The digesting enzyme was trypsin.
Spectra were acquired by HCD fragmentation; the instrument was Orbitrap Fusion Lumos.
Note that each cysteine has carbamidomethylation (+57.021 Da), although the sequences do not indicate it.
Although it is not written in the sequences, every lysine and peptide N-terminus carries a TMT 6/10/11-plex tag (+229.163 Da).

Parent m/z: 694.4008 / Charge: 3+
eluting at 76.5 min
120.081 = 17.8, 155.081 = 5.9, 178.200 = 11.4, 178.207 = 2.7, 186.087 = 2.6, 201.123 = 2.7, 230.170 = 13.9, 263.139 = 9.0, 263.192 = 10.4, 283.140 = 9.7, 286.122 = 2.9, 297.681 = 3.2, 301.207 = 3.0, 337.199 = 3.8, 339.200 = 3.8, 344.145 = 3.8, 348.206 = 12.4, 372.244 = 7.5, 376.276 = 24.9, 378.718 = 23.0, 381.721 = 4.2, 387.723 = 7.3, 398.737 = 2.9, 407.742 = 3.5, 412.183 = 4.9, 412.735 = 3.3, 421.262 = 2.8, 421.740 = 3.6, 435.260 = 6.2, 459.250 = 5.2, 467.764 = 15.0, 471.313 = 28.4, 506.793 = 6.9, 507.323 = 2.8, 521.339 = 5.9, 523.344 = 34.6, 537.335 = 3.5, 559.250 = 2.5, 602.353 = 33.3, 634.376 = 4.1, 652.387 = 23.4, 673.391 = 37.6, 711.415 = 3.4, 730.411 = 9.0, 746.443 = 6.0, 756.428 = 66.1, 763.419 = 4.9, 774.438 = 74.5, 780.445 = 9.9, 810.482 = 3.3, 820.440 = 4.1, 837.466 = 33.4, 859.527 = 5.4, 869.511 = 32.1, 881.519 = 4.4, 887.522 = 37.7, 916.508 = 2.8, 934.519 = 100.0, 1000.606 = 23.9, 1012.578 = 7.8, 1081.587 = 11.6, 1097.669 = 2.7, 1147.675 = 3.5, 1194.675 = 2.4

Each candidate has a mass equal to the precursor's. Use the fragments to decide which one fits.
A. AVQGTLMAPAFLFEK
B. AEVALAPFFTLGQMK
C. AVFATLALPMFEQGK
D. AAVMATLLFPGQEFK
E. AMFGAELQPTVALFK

D, peptide AAVMATLLFPGQEFK. b and y ions that find a matching peak: 3 for A, 4 for B, 3 for C, 18 for D and 3 for E.

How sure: 0.99
Fragment annotation: 120.081 is immonium F, 155.081 is int(PG), 186.087 is int(GQ), 230.170 is whole tag, 283.140 is int(PGQ), 301.207 is b1, 372.244 is b2, 376.276 is y1, 381.721 is y4-H2O 2+, 412.183 is int(PGQE), 459.250 is y6-NH3 2+, 467.764 is y6 2+, 471.313 is b3, 523.344 is y2, 559.250 is int(PGQEF), 602.353 is b4, 634.376 is y3-H2O, 652.387 is y3, 673.391 is b5, 746.443 is a6, 756.428 is b6-H2O, 763.419 is y4-NH3, 774.438 is b6, 780.445 is y4, 820.440 is y5-NH3, 837.466 is y5, 859.527 is a7, 869.511 is b7-H2O, 887.522 is b7, 916.508 is y6-H2O, 934.519 is y6, 1000.606 is b8, 1081.587 is y7, 1147.675 is b9, 1194.675 is y8